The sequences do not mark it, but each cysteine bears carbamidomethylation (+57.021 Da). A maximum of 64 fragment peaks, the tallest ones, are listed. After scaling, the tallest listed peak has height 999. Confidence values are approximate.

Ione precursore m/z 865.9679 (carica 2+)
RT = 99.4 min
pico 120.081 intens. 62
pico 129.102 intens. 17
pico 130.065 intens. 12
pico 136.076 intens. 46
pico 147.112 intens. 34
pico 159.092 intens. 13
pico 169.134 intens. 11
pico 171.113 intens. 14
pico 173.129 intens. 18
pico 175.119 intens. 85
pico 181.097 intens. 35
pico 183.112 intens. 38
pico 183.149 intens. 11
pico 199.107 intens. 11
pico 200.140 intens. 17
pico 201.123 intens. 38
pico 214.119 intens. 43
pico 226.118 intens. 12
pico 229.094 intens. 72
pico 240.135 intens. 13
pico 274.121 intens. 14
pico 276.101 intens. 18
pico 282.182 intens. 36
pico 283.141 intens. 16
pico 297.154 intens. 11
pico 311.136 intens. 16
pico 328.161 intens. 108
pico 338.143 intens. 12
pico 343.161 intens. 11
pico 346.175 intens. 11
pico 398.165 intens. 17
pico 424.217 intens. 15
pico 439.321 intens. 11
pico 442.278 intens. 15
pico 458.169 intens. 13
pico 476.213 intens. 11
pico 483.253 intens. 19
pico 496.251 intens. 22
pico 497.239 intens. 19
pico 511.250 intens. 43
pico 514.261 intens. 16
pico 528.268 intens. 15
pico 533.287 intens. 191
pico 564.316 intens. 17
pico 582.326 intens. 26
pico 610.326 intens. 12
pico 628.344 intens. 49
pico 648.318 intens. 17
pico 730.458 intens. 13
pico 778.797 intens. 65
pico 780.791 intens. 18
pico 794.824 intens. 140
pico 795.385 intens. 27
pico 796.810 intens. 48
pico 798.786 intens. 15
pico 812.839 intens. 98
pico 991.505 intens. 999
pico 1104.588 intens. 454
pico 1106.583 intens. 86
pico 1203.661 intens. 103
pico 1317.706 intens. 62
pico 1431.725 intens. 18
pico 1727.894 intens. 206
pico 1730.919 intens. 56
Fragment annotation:
120.08 → imm. F
173.13 → a(2)
175.12 → y(1)
183.11 → b(2)-H2O
201.12 → b(2)
214.12 → int(VN)
229.09 → int(NN)
282.18 → b(3)-H2O
328.16 → int(VNN)
343.16 → int(DNL)
476.21 → int(VFDN)
496.25 → y(8) 2+
511.25 → b(5)-NH3
528.27 → b(5)
533.29 → y(4)
610.33 → b(6)-NH3
648.32 → y(5)
795.39 → y(6)
991.51 → y(8)
1104.59 → y(9)
1203.66 → y(10)
1317.71 → y(11)
1431.73 → y(12)
1730.92 → p
Proposed sequence: ISVNNVLPVFDNLMR, 99%
Calculated monoisotopic mass: 1729.9185 Da
Intensity explained: 67%
Bonds covered: 10 of 14
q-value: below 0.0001
Observed mass: 1729.921 Da

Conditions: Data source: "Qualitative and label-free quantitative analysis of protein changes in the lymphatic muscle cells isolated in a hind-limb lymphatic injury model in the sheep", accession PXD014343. The specimen is from Ovis aries. The sample: material: primary lymphatic muscle cells (cultured); medium: DMEM high glucose with 10% fetal bovine serum; pooling: cells pooled from three sheep by leg of origin. Enzymatic digestion was performed using trypsin. Tandem mass spectra were obtained on Q Exactive.